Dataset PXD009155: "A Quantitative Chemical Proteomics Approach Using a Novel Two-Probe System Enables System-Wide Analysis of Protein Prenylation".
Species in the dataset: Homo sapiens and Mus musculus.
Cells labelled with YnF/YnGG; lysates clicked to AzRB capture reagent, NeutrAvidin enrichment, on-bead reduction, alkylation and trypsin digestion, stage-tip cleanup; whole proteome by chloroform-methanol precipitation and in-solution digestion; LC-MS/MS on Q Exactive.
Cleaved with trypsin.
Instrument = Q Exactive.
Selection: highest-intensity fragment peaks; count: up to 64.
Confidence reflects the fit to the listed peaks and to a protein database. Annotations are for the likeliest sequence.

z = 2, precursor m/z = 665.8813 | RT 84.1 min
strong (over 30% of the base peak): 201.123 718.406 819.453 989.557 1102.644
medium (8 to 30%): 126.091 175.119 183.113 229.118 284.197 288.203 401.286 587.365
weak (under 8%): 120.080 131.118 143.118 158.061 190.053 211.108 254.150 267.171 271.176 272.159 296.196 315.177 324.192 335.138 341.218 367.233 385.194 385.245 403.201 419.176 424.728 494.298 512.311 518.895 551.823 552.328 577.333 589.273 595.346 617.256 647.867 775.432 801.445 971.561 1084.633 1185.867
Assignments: 175.119 is y1 +R, 288.203 is y2 +L, 401.286 is y3 +L, 587.365 is y4 +W, 718.406 is y5 +M, 819.453 is y6 +T, 989.557 is y7 +K(ac), 1102.644 is y8 +L, 551.823 is y8²⁺, 229.118 is b2 +EV, 512.311 is b4 +LK(ac), 271.176 is y2-NH3, 801.445 is y6-H2O, 1084.633 is y8-H2O, 211.108 is b2-H2O, 324.192 is b3-H2O, 494.298 is b4-H2O, 595.346 is b5-H2O, 201.123 is a2, 254.150 is int K(ac)T-H2O, 272.159 is int K(ac)T, 284.197 is int LK(ac), 367.233 is int LK(ac)T-H2O, 385.245 is int LK(ac)T, 403.201 is int K(ac)TM, 419.176 is int TMW, 126.091 is imm K(ac)-NH3, 143.118 is imm K(ac)
Proposed peptides: {"EVLK(ac)TMWLLR": 0.90}
Molecular formula: C62H103N15O15S | Bond coverage: 8 of 9 | Neutral mass: 1329.748 Da | Order taken from the database: E1-V2